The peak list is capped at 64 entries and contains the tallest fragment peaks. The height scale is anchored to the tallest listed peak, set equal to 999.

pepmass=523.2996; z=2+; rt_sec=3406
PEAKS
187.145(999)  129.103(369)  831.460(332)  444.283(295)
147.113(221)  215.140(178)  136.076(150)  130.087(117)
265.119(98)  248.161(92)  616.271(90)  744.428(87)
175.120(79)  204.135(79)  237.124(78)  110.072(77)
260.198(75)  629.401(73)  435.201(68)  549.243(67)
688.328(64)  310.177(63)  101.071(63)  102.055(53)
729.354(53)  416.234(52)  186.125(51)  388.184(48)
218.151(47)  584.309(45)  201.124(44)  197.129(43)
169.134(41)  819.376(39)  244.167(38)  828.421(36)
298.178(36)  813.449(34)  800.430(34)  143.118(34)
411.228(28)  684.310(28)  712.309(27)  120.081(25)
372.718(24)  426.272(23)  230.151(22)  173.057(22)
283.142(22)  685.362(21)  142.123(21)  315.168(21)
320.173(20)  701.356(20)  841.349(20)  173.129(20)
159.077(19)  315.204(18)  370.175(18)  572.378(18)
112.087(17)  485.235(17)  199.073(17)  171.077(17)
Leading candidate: TLSN(+0.98)GKPVTK
Assignment confidence: very strong, 99%
Calculated monoisotopic mass: 1044.5815 Da; Mass error: +3.0 ppm; Intensity explained: 65%; Order not shown by the fragments: T1-L2, P7-V8
What each peak is: {"129.103": "y1-H2O", "130.087": "y1-NH3", "147.113": "y1", "173.057": "internal N(+0.98)G", "173.129": "internal LS-CO", "186.125": "internal GK", "187.145": "a2", "197.129": "b2-H2O", "201.124": "internal LS", "215.140": "b2", "230.151": "y2-H2O", "248.161": "y2", "298.178": "internal PVT", "315.204": "y6++", "372.718": "y7++", "388.184": "internal SN(+0.98)GK", "416.234": "y8++", "426.272": "y4-H2O", "444.283": "y4", "572.378": "y5", "584.309": "b6-H2O", "629.401": "y6", "744.428": "y7", "813.449": "y8-H2O", "831.460": "y8"}

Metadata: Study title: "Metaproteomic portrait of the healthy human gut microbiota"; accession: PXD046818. Fecal samples from existing datasets; LC-MS/MS data-dependent label-free acquisition on Orbitrap instruments, no subcellular or offline peptide fractionation; preparation per original studies. The protease here was trypsin. Data were collected with HCD fragmentation on orbitrap.